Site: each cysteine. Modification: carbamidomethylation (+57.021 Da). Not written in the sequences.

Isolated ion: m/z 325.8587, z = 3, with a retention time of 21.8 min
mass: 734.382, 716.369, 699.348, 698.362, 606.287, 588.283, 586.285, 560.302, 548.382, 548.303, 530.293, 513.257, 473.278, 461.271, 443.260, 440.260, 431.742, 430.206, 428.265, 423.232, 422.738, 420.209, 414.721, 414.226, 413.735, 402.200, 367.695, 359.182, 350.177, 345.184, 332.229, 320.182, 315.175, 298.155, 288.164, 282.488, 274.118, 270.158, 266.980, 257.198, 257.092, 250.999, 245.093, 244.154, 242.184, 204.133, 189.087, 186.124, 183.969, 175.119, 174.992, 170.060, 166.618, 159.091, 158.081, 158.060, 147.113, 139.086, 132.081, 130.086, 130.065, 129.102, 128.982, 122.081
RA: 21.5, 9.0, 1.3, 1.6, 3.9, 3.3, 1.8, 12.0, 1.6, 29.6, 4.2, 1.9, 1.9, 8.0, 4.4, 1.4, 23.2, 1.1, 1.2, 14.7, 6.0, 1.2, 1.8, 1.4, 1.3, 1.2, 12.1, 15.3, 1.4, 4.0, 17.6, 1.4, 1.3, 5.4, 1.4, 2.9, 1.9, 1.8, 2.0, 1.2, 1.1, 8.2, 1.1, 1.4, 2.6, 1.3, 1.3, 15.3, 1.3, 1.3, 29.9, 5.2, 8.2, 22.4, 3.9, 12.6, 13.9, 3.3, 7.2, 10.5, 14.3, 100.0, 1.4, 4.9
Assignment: LKWSEGKK (prob. 99%)
Modifications: none
Molecular formula: C45H74N12O12
Calculated monoisotopic mass: 974.5549 Da
Explained intensity: 69%
Protein match: Rho GTPase-activating protein 19 (ARHGAP19, Q14CB8)
Residues: 480-487
Measured neutral mass: 974.554 Da
Order taken from the database: G6-K7
Assigned peaks: 147.113 is y1 +K | 332.229 is y3 +GK | 166.618 is y3(2+) | 461.271 is y4 +E | 548.303 is y5 +S | 734.382 is y6 +W | 367.695 is y6(2+) | 431.742 is y7(2+) +K | 288.164 is y7(3+) | 242.184 is b2 +LK | 428.265 is b3 +W | 129.102 is y1-18 | 130.086 is y1-17 | 257.198 is y2-18 | 443.260 is y4-18 | 530.293 is y5-18 | 716.369 is y6-18 | 359.182 is y6-17(2+) | 422.738 is y7-18(2+) | 423.232 is y7-17(2+) | 320.182 is prec-17(3+) | 186.124 is int. GK | 274.118 is int. WS | 402.200 is int. SEGK | 159.091 is W immonium

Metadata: The biological material was derived from Homo sapiens. Peptides were produced with trypsin as the protease. Fragmented by HCD.